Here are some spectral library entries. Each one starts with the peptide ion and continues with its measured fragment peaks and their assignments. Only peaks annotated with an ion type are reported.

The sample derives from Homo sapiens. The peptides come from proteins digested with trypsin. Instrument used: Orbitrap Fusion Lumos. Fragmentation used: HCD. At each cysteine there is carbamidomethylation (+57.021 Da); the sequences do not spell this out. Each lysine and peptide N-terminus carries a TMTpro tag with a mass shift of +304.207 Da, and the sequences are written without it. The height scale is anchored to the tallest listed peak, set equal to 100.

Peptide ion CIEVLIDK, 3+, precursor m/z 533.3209
305.214=18 [tag ion],
451.320=40 [y1],
465.245=19 [b1],
548.341=5 [y2-H2O],
566.346=100 [y2],
578.328=19 [b2],
679.378=4 [a3],
679.430=44 [y3],
707.371=92 [b3],
778.444=5 [a4],
792.514=12 [y4],
806.439=87 [b4],
919.523=37 [b5]
Probability: 0.99